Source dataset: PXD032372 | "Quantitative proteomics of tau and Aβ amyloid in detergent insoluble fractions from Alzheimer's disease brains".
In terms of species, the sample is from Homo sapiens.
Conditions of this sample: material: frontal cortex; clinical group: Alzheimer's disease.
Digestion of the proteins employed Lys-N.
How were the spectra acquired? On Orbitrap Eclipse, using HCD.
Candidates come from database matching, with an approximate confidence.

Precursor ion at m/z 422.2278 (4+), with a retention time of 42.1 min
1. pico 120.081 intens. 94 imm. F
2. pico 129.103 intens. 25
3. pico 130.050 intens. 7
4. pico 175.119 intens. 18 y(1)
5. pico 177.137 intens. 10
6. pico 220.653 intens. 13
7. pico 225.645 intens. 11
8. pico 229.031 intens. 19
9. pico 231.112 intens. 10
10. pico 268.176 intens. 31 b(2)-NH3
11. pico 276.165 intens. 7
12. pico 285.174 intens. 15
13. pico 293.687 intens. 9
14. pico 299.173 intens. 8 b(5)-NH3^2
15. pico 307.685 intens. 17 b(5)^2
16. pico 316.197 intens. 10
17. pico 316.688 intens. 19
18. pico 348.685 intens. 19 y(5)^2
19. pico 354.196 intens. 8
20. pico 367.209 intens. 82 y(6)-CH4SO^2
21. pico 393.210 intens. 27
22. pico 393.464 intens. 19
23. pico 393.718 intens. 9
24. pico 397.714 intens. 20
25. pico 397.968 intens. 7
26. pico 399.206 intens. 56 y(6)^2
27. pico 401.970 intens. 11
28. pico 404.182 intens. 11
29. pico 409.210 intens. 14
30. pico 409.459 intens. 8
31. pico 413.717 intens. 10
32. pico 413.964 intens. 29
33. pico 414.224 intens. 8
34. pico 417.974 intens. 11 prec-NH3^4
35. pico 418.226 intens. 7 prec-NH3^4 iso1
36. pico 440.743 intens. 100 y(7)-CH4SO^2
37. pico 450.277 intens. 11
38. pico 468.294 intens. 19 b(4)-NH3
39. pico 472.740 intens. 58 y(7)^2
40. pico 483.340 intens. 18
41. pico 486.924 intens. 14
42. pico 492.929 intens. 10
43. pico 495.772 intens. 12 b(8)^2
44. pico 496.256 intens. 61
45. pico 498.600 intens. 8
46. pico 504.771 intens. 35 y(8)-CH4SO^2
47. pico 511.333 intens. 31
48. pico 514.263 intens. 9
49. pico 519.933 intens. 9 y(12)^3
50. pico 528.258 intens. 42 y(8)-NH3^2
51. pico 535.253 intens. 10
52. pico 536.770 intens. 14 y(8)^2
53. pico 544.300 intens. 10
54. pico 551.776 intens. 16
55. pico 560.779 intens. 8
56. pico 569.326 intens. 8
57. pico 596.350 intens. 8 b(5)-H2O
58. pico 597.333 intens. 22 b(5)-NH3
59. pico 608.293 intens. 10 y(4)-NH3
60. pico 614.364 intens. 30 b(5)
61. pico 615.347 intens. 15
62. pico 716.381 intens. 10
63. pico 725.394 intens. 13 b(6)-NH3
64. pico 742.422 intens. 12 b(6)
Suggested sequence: KRISEQFTAM(ox)FRR - confident
Calculated monoisotopic mass: 1684.8831 Da; Precursor error: -0.6 ppm; Backbone bonds with an ion: 6 of 12; Observed mass: 1684.882 Da; Stretches of unproven order: R2-E5, A9-R12